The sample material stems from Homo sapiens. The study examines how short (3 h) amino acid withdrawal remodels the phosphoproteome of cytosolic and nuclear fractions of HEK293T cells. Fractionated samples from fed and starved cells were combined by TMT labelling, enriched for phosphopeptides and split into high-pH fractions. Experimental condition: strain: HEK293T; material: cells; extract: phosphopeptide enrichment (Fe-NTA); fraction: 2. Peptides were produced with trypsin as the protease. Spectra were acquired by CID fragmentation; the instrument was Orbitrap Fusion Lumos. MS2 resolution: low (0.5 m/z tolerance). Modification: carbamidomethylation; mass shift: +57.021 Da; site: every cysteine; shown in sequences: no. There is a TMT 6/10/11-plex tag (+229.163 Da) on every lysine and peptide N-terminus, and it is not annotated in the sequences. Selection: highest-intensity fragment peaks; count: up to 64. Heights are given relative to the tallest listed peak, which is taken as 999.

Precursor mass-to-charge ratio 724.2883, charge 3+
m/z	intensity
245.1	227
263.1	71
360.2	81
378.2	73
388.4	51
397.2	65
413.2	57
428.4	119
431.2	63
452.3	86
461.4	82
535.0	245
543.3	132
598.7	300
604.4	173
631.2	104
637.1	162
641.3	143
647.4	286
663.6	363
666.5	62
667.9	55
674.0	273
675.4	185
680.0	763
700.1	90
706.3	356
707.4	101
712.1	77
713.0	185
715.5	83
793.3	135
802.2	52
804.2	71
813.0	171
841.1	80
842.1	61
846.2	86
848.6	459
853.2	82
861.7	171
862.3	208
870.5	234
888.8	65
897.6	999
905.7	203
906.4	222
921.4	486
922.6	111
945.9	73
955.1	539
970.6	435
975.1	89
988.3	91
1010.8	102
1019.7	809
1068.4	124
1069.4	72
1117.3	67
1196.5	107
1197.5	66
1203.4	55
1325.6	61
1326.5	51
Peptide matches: {"VVDYSQFQES[+79.9663]DDADED": "90%"}
PTMs: phosphorylation on S10 | Elemental formula: C85[13C]4H129N19[15N]O41P | Theoretical neutral mass: 2169.8466 Da | Error: -1.6 ppm | Share of listed intensity explained: 63% | Protein: Nuclear ubiquitous casein and cyclin-dependent kinase substrate 1 (NUCKS1, Q9H1E3) | Location: 10-25 | Termini: one end was not made by the enzyme
Annotation:
263.1 → y2
378.2 → y3
846.2 → y7
975.1 → y8
428.4 → b2
543.3 → b3
706.3 → b4
793.3 → b5
921.4 → b6
461.4 → b6++
1068.4 → b7
535.0 → b7++
1196.5 → b8
598.7 → b8++
1325.6 → b9
663.6 → b9++
804.2 → b11++
862.3 → b12++
897.6 → b13++
955.1 → b14++
1019.7 → b15++
245.1 → y2-H2O
360.2 → y3-H2O
431.2 → y4-H2O
813.0 → b12-H3PO4++
848.6 → b13-H3PO4++
945.9 → b14-H2O++
970.6 → b15-H3PO4++
707.4 → b4 isotope
922.6 → b6 isotope
1069.4 → b7 isotope
1197.5 → b8 isotope
1326.5 → b9 isotope